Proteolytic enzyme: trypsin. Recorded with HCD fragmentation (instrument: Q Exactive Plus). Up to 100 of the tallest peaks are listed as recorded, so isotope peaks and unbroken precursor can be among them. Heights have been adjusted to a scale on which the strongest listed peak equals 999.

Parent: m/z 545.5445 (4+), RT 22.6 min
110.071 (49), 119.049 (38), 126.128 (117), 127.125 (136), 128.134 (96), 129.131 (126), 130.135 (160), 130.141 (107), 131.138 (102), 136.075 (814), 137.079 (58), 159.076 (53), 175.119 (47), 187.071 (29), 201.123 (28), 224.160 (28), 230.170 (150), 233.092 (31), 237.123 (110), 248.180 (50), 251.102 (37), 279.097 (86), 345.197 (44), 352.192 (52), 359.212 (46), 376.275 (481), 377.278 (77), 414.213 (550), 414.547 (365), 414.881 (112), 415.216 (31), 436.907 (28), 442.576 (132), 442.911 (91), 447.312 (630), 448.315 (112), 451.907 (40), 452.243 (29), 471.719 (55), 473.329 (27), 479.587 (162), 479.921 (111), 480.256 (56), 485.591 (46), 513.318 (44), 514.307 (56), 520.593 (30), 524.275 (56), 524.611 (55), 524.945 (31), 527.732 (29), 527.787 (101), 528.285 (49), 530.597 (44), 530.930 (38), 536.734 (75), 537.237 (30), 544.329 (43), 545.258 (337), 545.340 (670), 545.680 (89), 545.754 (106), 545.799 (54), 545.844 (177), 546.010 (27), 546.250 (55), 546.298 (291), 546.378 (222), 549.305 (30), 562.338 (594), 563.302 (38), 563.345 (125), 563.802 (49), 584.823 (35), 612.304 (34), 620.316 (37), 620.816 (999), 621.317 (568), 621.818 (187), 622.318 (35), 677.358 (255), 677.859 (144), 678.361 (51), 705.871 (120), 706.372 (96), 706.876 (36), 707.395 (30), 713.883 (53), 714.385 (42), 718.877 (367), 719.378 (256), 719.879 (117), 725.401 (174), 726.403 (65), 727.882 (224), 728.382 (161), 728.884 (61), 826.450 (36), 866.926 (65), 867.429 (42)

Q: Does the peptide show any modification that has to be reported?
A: Yes, this peptide carries a TMT 6/10/11-plex tag on the N-terminus and a TMT 6/10/11-plex tag on K15.

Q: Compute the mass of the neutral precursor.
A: From (m/z − 1.00728) × 4 we get 2178.149 Da.

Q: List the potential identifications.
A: (+229.16)-DVYRPGHADITYDAK(+229.16)
Match probability: 0.99

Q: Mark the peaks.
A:
y_1 376.28
y_2 447.31
y_2^2 224.16
y_3 562.34
y_4 725.40
y_5 826.45
b_1 345.20
b_7^2 527.79
b_7^3 352.19
b_8^2 563.30
b_9^2 620.82
b_9^3 414.21
b_10^2 677.36
b_10^3 451.91
b_11^2 727.88
b_11^3 485.59
b_13^2 866.93
y_3-18 544.33
y_4-18 707.40
b_9-17^2 612.30
b_11-18^2 718.88
int(AD-28) 159.08
int(AD) 187.07
int(YD-28) 251.10
int(YD) 279.10
imm(H) 110.07
imm(Y) 136.08
whole tag 230.17
tag reporter 126.13
tag reporter 127.13
tag reporter 128.13
tag reporter 129.13
tag reporter 130.14
tag reporter 130.14
tag reporter 131.14
imm(Y) M+1 137.08
y_1 M+1 377.28
b_9^3 M+1 414.55
b_9^3 M+2 414.88
b_9^3 M+3 415.22
y_2 M+1 448.32
b_10^3 M+1 452.24
b_7^2 M+1 528.29
y_3 M+1 563.35
b_8^2 M+1 563.80
b_9^2 M+1 621.32
b_9^2 M+2 621.82
b_9^2 M+3 622.32
b_10^2 M+1 677.86
b_10^2 M+2 678.36
b_11-18^2 M+1 719.38
b_11-18^2 M+2 719.88
y_4 M+1 726.40
b_11^2 M+1 728.38
b_11^2 M+2 728.88
b_13^2 M+1 867.43